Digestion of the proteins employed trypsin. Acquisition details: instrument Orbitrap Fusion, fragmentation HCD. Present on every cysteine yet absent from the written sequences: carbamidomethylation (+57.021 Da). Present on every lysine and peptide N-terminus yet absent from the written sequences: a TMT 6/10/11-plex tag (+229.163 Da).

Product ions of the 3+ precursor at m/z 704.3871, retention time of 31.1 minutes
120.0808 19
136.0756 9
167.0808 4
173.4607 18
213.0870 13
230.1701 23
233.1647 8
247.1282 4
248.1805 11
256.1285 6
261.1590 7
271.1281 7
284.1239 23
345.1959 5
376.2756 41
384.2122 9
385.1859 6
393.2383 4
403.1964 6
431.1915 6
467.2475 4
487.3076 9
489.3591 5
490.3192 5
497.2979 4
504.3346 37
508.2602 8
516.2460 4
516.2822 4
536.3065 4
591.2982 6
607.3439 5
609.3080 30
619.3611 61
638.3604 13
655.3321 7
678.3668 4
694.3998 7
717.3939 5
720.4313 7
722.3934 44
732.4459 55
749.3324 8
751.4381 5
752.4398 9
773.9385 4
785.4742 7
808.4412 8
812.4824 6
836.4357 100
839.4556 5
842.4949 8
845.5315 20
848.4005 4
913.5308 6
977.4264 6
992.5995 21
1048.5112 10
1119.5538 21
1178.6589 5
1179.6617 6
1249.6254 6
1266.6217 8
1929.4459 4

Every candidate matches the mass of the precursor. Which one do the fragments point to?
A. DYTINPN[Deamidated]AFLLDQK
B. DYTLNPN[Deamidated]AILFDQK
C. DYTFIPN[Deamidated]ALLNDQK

DYTINPN[Deamidated]AFLLDQK, listed as A.

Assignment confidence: very high
Explained peaks:
376.2756: y1 +K
504.3346: y2 +Q
619.3611: y3 +D
732.4459: y4 +L
845.5315: y5 +L
992.5995: y6 +F
1178.6589: y8 +N[Deamidated]A
638.3604: y9^2+ +P
345.1959: b1 +D
508.2602: b2 +Y
609.3080: b3 +T
722.3934: b4 +I
836.4357: b5 +N
1048.5112: b7 +PN[Deamidated]
1119.5538: b8 +A
1266.6217: b9 +F
487.3076: y2-NH3
591.2982: b3-H2O
694.3998: a4
808.4412: a5
213.0870: int PN[Deamidated]
233.1647: int FL-CO
261.1590: int FL
284.1239: int PN[Deamidated]A
431.1915: int PN[Deamidated]AF
120.0808: imm. F
136.0756: imm. Y
230.1701: tag ion
1179.6617: y8 13C